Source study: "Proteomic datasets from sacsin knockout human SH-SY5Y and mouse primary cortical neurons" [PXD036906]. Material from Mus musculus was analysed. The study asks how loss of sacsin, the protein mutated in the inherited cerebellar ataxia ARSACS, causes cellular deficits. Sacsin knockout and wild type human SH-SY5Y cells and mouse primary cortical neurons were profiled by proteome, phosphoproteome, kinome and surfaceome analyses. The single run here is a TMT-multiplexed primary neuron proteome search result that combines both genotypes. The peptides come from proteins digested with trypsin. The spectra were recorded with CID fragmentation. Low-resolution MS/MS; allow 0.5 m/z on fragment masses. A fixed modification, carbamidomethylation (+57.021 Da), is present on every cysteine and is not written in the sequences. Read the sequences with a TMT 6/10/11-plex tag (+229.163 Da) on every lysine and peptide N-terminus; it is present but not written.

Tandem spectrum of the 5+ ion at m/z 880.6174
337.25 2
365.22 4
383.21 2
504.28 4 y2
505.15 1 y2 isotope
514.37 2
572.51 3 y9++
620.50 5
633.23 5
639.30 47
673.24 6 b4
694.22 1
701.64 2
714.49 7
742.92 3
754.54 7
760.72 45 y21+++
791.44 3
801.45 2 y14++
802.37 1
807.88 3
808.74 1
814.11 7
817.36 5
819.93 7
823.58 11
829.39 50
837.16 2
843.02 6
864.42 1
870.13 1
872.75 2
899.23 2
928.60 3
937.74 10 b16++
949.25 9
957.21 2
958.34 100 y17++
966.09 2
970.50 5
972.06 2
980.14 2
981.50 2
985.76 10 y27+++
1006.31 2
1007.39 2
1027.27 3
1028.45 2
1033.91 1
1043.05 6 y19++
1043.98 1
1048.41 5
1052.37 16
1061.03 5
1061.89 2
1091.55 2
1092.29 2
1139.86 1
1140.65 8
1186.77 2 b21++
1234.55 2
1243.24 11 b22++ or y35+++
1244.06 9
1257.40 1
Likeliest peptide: QGEEPEGATESTGNQESCPPGIPDTGSASRPDTPGTAQK (0.90)
Mods: only the fixed ones | Calculated mass: 4398.0559 Da | Share of listed intensity explained: 42% | Bonds covered: 10 of 38 | From protein: Protein phosphatase 1 regulatory subunit 1A (Ppp1r1a, Q9ERT9) | Residues: 97-135 | Protein's organism: Mus musculus